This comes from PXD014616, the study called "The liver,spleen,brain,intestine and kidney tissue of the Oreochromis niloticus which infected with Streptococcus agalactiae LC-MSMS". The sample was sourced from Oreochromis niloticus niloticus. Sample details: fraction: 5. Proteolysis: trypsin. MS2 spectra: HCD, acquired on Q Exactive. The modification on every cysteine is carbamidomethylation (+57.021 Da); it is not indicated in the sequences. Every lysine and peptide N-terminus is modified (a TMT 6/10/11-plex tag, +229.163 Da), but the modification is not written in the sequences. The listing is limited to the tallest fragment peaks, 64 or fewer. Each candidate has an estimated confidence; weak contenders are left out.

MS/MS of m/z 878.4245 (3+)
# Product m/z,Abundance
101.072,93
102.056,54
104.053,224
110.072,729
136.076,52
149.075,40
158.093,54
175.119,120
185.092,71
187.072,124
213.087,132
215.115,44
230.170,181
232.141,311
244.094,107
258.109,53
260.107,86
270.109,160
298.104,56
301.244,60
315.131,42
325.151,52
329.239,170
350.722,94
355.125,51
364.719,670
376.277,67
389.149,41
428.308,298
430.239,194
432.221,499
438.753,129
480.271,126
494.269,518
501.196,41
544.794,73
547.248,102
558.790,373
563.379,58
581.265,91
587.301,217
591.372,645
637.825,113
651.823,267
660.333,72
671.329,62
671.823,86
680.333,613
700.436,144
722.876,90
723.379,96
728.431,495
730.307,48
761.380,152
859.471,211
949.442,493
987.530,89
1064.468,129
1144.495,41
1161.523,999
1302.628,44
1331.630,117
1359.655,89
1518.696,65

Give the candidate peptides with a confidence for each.
VVYHMQEGEGIPDGMTLDAEGR (almost certain)

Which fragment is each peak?
101.07 is Q immonium | 102.06 is E immonium | 104.05 is M immonium | 110.07 is H immonium | 136.08 is Y immonium | 158.09 is y1-17 | 175.12 is y1 | 185.09 is internal PD-28 | 187.07 is internal EG | 213.09 is internal PD | 215.12 is y2-17 | 230.17 is tag ion | 232.14 is y2 | 244.09 is internal GEG | 258.11 is internal QE | 260.11 is internal MQ | 270.11 is internal PDG | 301.24 is a1 | 315.13 is internal QEG | 329.24 is b1 | 364.72 is b4^2 | 389.15 is internal MQE | 428.31 is b2 | 430.24 is b5^2 | 432.22 is y4 | 494.27 is b6^2 | 547.25 is y5 | 558.79 is b7^2 | 563.38 is a3 | 581.27 is y11^2 | 587.30 is b8^2 | 591.37 is b3 | 651.82 is b9^2 | 660.33 is y6 | 671.33 is b10-18^2 | 671.82 is b10-17^2 | 680.33 is b10^2 | 700.44 is a4 | 728.43 is b4 | 761.38 is y7 | 859.47 is b5 | 949.44 is y9 | 987.53 is b6 | 1064.47 is y10 | 1144.50 is y11-17 | 1161.52 is y11 | 1302.63 is b9 | 1331.63 is y13 | 1359.66 is b10

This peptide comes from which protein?
Regucalcin (RGN, A0A669EV85), residues 190 to 211.